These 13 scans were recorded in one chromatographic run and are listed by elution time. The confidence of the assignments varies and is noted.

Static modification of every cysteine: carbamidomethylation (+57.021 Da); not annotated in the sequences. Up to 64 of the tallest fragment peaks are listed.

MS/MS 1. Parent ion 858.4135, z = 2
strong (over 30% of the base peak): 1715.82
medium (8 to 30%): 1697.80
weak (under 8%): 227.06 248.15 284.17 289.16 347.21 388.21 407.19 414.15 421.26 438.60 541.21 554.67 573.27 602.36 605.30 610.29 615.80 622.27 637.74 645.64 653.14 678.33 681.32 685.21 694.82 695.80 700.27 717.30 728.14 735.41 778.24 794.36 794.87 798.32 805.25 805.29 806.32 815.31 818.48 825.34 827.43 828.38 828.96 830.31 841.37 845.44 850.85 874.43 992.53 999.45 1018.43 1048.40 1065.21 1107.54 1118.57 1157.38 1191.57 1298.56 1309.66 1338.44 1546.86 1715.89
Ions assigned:
y5 602.36
y7 845.44
y8 992.53
y9 1107.54
y11 1309.66
y13^2 794.36
b3 407.19
b8 999.45
b10^2 622.27
y7-H2O 827.43
y10-NH3 1191.57
parent 1715.82
Rank 1: KYDTTDFQDEAVKR
How sure: 90%
Observed mass: 1714.812 Da
Residues whose order the peaks leave open: Y2-D3, A11-R14

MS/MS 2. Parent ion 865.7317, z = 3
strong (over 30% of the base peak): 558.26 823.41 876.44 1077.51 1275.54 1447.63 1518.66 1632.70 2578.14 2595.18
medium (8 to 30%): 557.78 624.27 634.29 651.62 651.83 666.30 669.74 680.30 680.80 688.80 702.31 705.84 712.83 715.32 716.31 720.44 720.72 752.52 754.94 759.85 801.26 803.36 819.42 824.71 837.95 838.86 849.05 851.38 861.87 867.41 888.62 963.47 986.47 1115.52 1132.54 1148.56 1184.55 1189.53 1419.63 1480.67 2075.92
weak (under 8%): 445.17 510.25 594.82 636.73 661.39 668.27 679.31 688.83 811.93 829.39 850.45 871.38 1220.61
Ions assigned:
y8 819.42
y9 876.44
y10 963.47
y11 1077.51
y12 1148.56
y15 1480.67
b4 510.25
b7 823.41
b8 986.47
b9 1115.52
b9^2 558.26
b10 1275.54
b11^2 688.80
b12 1447.63
b13 1518.66
b14 1632.70
b19 2075.92
b22^2 1189.53
y14-H2O^2 651.83
b11-NH3^2 680.30
b12-H2O^2 715.32
b15-H2O^2 851.38
a12 1419.63
parent 2595.18
b11-NH3^2 13C 680.80
Rank 1: THRDEAIYECTAANSGGEINTSAK
How sure: 99%
Observed mass: 2594.173 Da
Residues whose order the peaks leave open: T1-D4, E5-I7, G17-I19, N20-S22, A23-K24

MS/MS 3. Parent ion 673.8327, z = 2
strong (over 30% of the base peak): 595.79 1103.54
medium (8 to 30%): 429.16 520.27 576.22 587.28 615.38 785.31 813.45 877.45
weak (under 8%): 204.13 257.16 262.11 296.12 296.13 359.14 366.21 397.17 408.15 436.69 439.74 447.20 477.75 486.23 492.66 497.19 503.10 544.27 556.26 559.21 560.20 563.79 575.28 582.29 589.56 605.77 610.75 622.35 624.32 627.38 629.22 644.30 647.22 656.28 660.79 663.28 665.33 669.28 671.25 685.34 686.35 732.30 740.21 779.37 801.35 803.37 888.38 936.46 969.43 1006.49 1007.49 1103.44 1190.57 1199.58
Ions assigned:
y6 615.38
y8 877.45
y9 1006.49
y10 1103.54
y11 1190.57
y11^2 595.79
b7 732.30
y8-CH4SO 813.45
y11-CH4SO^2 563.79
y11-NH3^2 587.28
b8-H2O 785.31
parent-NH3^2 665.33
y9 13C 1007.49
Rank 1: GVSPEDM(+15.99)AQLVGK
How sure: 90%
Observed mass: 1345.651 Da
Residues whose order the peaks leave open: G1-V2, D6-M7, A8-K13

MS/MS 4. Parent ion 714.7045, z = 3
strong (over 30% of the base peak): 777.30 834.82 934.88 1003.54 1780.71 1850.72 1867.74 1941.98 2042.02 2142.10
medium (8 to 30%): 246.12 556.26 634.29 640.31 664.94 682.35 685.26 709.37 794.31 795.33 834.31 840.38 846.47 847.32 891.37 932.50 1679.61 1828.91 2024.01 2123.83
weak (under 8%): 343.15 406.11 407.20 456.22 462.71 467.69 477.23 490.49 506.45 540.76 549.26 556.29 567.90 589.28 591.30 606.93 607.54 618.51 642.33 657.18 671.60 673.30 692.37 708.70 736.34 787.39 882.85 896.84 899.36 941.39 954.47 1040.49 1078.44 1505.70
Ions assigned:
y10 932.50
y11 1003.54
y15^2 692.37
y19 1828.91
y20 1941.98
b9^2 477.23
b10 1040.49
b13-H2O^2 640.31
parent-H2O^3 708.70
parent 2142.10
Rank 1: VTLSDKDGHSVASSTGPSGVLK
How sure: 90%
Observed mass: 2141.092 Da
Residues whose order the peaks leave open: V1-T2, S4-D7, G8-H9, S13-K22

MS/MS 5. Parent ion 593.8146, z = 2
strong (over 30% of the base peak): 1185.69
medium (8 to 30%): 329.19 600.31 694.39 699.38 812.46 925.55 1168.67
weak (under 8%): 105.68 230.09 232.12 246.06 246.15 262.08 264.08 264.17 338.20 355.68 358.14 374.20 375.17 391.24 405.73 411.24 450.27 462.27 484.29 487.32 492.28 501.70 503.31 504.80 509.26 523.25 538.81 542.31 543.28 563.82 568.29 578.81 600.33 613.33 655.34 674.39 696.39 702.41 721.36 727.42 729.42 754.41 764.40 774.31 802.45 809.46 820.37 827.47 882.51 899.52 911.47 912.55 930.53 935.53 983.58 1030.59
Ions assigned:
y3 329.19
y5 543.28
y6 600.31
y7 699.38
y8 812.46
y9 925.55
b2 262.08
b3 375.17
b3-NH3 358.14
Rank 1: NM(+15.99)LLVGVDGPR
How sure: 99%
Observed mass: 1185.615 Da
Residues whose order the peaks leave open: N1-M2, V7-D8, G9-R11
Probable second peptide in the scan: RVLDELTLAR/2 at m/z 593.35, with y2 246.15, b5 613.33, y6 702.41, b7 827.47, y8 930.53

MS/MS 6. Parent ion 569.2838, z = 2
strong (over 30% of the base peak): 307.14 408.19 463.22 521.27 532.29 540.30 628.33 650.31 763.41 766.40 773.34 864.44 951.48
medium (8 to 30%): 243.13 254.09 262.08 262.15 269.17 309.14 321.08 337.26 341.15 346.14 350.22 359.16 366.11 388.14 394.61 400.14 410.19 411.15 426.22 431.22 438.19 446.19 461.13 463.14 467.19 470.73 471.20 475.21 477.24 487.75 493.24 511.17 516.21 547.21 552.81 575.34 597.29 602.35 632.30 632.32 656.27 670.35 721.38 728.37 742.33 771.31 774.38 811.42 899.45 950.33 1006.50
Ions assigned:
y2 307.14
y3 408.19
y4 521.27
y5 650.31
y6 763.41
y7 864.44
y8 951.48
y5-H2O 632.30
Rank 1: WSTLELTCK
How sure: 99%
Observed mass: 1136.553 Da
Residues whose order the peaks leave open: C8-K9

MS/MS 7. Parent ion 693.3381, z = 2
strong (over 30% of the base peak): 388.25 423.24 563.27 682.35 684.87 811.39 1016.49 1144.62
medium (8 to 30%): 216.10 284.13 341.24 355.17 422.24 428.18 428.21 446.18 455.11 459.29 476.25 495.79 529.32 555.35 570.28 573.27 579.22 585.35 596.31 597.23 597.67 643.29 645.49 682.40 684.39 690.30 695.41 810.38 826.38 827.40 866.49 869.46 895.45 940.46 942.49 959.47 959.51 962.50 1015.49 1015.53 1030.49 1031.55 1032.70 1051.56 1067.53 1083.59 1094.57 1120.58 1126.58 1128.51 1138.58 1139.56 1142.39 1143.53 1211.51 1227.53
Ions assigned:
y3 423.24
y6 682.35
y7 811.39
y9 1015.49
y10 1143.53
b4 428.21
y8-H2O 940.46
y10-H2O^2 563.27
Rank 1: ELQGFESTAFTR
How sure: 99%
Observed mass: 1384.662 Da
Residues whose order the peaks leave open: E1-L2, S7-A9, F10-R12

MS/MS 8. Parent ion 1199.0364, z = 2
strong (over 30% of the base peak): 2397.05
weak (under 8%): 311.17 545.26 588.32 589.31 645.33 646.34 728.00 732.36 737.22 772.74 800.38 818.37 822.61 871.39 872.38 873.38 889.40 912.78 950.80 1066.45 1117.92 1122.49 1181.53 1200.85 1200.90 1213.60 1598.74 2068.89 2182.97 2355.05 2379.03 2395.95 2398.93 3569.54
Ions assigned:
y6 588.32
y7 645.33
y8 732.36
y21 2068.89
b5 545.26
b7 818.37
b8 889.40
b3-H2O 311.17
b8-H2O 871.39
b8-NH3 872.38
parent 2397.05
Rank 1: NTISECLACGLGGNM(+15.99)ASGPGTSAR
How sure: 90%
Observed mass: 2396.058 Da
Residues whose order the peaks leave open: N1-I3, S4-E5, C6-L7, C9-A16, P19-R24

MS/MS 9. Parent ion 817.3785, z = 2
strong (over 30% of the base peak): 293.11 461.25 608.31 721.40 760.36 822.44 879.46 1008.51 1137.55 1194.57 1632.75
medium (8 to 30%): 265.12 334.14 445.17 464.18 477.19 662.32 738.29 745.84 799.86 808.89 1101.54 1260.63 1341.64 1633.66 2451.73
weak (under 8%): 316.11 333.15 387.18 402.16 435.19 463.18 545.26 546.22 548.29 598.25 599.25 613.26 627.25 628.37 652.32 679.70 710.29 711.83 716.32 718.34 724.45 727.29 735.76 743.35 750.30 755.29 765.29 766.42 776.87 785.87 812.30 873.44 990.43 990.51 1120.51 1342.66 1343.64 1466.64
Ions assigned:
y5 461.25
y6 608.31
y7 721.40
y8 822.44
y9 879.46
y10 1008.51
y11 1137.55
y12 1194.57
y13 1341.64
b2 293.11
b6 755.29
b7 812.30
y13-H2O^2 662.32
a2 265.12
a6 727.29
int EFGE 463.18
Rank 1: YEFGEEGTLFGASAR
How sure: 99%
Observed mass: 1632.742 Da
Residues whose order the peaks leave open: Y1-E2, G11-R15

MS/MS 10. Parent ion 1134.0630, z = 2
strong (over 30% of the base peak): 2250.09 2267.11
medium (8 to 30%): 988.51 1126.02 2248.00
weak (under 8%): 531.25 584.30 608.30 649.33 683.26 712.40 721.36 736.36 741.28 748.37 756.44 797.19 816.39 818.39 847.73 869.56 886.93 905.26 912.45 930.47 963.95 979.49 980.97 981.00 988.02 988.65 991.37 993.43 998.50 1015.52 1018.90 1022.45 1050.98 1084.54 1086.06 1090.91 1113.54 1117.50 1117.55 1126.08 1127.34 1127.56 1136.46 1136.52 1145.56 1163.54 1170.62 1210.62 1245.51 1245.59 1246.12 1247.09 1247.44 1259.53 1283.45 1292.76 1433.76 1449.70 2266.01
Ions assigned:
y6 649.33
y7 736.36
y19^2 988.02
b7 816.39
b10 1145.56
y8-NH3 818.39
y14-H2O 1433.76
y18-H2O^2 930.47
y19-NH3^2 979.49
b8-NH3 912.45
b9-H2O 998.50
b10-H2O 1127.56
a10 1117.55
Rank 1: YEPQQGILSETVSVSNM(+15.99)GLAK
How sure: 90%
Observed mass: 2266.111 Da
Residues whose order the peaks leave open: Y1-E2, P3-I7, L8-E10, T11-V14, N16-K21

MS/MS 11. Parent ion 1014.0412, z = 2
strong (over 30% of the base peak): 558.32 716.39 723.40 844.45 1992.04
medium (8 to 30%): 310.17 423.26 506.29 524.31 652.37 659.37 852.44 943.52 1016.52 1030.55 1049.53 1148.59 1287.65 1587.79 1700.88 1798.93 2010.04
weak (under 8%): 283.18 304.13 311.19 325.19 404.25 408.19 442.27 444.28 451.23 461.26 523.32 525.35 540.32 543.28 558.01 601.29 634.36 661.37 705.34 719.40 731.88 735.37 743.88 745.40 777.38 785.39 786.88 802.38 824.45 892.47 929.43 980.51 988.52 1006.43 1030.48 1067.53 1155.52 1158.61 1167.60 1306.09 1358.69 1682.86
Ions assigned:
y4 404.25
y5 461.26
y6 558.32
y7 659.37
y8 716.39
y9 844.45
y10 943.52
y11 1030.55
y12 1158.61
y13 1287.65
y14 1358.69
y15^2 743.88
y16 1587.79
y17 1700.88
y6-H2O 540.32
y16-H2O^2 785.39
y17-H2O 1682.86
b3-NH3 310.17
b4-NH3 423.26
b5-H2O 523.32
b5-NH3 524.31
b6-NH3 652.37
b7-NH3 723.40
b8-NH3 852.44
b9-NH3 980.51
b10-NH3 1067.53
int VLTQ 442.27
Rank 1: QVVLTQAEQSVQGTPGGSLK
How sure: 99%
Observed mass: 2026.068 Da
Residues whose order the peaks leave open: Q1-V3, G17-K20

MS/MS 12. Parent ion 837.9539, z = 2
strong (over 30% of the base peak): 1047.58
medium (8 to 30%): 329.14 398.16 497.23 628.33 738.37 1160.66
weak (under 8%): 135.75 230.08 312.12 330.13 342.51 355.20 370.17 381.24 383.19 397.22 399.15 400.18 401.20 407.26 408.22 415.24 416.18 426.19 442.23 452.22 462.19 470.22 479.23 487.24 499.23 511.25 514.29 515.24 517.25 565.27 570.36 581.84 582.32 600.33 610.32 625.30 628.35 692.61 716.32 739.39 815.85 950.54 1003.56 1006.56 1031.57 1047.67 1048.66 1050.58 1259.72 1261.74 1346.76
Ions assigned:
y5 625.30
y6 738.37
y9 1047.58
y10 1160.66
y11 1259.72
y12 1346.76
b2 230.08
b3 329.14
b4 416.18
b5 515.24
b6 628.33
b3-NH3 312.12
b4-H2O 398.16
b4-NH3 399.15
b5-H2O 497.23
b6-H2O 610.32
a6 600.33
int DVSV 401.20
int PLVLF 570.36
Rank 1: NDVSVIPLVLFSTDR
How sure: 99%
Observed mass: 1673.893 Da
Residues whose order the peaks leave open: N1-D2, P7-V9, F11-R15

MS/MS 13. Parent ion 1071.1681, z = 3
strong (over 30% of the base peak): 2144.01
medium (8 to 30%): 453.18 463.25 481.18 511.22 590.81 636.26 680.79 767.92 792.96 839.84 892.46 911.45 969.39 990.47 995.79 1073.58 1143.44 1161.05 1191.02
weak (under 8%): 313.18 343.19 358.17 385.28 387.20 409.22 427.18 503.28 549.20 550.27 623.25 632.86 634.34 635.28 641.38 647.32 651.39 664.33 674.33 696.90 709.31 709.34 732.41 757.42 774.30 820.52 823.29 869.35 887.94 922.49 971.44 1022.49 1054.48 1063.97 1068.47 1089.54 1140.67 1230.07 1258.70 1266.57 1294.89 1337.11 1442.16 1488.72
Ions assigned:
y5 636.26
y8 969.39
y9 1068.47
y11^2 680.79
y12^2 709.31
b6 641.38
y26-NH3^2 1442.16
Rank 1: VIVTEVDPINALQAAMEGYEVTTMEEACK
How sure: 60%
Observed mass: 3210.482 Da

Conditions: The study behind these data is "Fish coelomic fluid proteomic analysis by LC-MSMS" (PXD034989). Protein digestion was performed with trypsin. Measurements were performed with timsTOF Pro as the instrument.